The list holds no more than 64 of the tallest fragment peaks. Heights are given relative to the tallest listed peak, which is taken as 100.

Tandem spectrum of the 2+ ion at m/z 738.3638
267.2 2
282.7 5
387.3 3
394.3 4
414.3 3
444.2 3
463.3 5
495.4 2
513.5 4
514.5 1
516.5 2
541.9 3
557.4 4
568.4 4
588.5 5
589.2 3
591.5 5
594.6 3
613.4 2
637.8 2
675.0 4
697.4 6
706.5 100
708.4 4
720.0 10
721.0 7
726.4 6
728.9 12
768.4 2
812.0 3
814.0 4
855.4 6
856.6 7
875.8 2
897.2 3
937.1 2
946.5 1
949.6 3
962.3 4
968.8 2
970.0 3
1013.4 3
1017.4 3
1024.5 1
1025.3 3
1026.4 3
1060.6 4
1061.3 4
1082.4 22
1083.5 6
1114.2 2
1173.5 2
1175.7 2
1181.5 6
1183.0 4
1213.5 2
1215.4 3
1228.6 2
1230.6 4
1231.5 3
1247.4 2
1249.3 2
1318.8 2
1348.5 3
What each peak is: y10 = 1082.4 | parent-H2O++ = 728.9 | y11 = 1181.5 | y10 M+1 = 1083.5 | y7 = 855.4 | y4 = 463.3 | y11++ = 591.5 | b7 = 708.4 | b3 = 394.3 | y10++ = 541.9 | b9 = 1013.4 | y6 = 768.4 | a2 = 267.2
Best match: M(+15.99)FVGGLSW(+3.99)DTSKK - 90%
Modified residues: oxidation on M1 and oxidation to kynurenine on W8; Mass error: +0.3 ppm; Share of listed intensity explained: 24%; Cleavages seen: 5 of 12; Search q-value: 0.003; Protein match: Heterogeneous nuclear ribonucleoprotein A/B (HNRNPAB, Q99729); Species: Homo sapiens; Precursor neutral mass: 1474.713 Da; Order not shown by the fragments: M1-F2, G4-L6, W8-D9, T10-K13

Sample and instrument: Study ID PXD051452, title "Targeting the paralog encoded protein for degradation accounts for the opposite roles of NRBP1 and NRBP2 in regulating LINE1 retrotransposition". Taxonomy: Homo sapiens. CHAPS lysis, anti-NRBP1/2 or IgG immunoprecipitation on Protein G Dynabeads, 4–12% Bis-Tris gel, in-gel trypsin digestion; nanoLC C18 on LTQ Orbitrap XL (TOP5) or Orbitrap Elite (TOP25), data-dependent acquisition. Conditions of this sample: strain: MCF-7; material: cells; extract: immunoprecipitate, in-gel trypsin digest. Enzyme: trypsin. Fragment m/z values are accurate only to about 0.5.